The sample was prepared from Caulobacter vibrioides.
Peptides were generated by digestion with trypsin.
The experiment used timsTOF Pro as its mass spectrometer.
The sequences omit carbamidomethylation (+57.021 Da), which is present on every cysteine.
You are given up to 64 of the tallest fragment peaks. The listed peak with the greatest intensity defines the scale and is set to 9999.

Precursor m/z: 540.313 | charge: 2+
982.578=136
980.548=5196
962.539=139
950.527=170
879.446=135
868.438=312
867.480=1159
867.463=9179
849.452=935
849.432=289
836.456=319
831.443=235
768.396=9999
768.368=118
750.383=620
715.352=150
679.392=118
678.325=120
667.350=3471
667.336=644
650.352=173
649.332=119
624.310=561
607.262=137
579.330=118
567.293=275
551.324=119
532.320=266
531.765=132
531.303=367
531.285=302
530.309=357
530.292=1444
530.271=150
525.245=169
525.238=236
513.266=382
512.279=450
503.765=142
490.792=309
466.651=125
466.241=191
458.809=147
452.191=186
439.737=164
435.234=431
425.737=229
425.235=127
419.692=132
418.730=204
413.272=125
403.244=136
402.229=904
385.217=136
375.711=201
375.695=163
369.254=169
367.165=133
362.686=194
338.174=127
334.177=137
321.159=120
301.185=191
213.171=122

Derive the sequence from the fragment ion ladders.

From precursor m/z 540.313 and charge 2+, the neutral mass comes to 1078.611 Da.

y series | from C-terminus | start H2O + H+ (19.018):
y 301.185: +282.167 = a stretch of undetermined residues
y 402.229: +101.044 = T
y 530.292: +128.063 = Q
y 667.350: +137.058 = H
y 768.396: +101.046 = T
y 867.463: +99.067 = V
y 980.548: +113.085 = L/I
Whole peptide (MH+) minus the last y ion: 99.07 = V

b fragments, read from the N-terminus, starting with one proton (1.007):
b 413.272: +412.265 = a stretch of undetermined residues
b 836.456: +423.184 = a stretch of undetermined residues
From the end of the b ladder to the whole peptide (MH+, less water): 225.15 = possibly K + P

The complement of y 301.185 lies 57.02 from b 836.456: G

Result: VLVTHQTG(225.15 Da), incomplete where a mass is shown. Any L could be I.

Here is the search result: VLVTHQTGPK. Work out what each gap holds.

225.15 Da is PK, whose residues add up to 225.148.
Peptide mass: 1078.613 Da (calculated).

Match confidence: 0.99
Matched peaks:
301.19 y_3
402.23 y_4
530.29 y_5
667.35 y_6
334.18 y_6^2+
768.40 y_7
867.46 y_8
980.55 y_9
413.27 b_4
836.46 b_8
418.73 b_8^2+
512.28 y_5-H2O
513.27 y_5-NH3
649.33 y_6-H2O
750.38 y_7-H2O
375.70 y_7-H2O^2+
849.45 y_8-H2O
425.24 y_8-H2O^2+
962.54 y_9-H2O
532.32 b_5-H2O
531.30 precursor-H2O^2+
466.24 internal VTHQ